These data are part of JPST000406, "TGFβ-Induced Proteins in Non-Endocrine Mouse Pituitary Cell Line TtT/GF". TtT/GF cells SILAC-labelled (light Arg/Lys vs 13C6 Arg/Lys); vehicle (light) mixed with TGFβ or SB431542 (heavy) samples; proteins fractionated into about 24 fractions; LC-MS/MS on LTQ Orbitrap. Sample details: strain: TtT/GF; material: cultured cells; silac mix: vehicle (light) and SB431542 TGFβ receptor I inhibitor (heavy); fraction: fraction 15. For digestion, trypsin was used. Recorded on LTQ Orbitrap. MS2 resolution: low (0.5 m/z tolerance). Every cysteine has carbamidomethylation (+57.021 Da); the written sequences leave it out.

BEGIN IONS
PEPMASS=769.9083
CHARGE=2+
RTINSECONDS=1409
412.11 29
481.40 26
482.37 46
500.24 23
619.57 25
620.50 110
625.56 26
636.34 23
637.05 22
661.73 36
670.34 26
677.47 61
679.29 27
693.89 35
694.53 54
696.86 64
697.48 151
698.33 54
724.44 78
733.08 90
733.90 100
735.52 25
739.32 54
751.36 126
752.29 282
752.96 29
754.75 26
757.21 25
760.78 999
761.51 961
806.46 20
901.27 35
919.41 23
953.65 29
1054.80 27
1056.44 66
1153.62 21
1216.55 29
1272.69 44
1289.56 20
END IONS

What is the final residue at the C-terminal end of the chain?
It is lysine (K).

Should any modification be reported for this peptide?
Yes; a heavy SILAC label on R12 and a heavy SILAC label on K14.

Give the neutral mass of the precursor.
In daltons, 1537.802, from (m/z − 1.00728) × 2.

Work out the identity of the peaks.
[(760.78, "precursor-H2O^2+"), (620.50, "y5"), (733.08, "b7"), (1272.69, "b12-NH3"), (901.27, "b9-H2O"), (412.11, "y3"), (953.65, "y8"), (670.34, "y12^2+"), (735.52, "y6"), (919.41, "b9"), (1153.62, "y10"), (806.46, "y7"), (1289.56, "b12")]

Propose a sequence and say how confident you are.
QAGEVTFADAHR[Label:13C(6)]PK[Label:13C(6)]
Confidence in the match: 0.99

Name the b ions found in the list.
b7, b9 and b12.

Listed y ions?
y3, y5, y6, y7, y8, y10 and y12.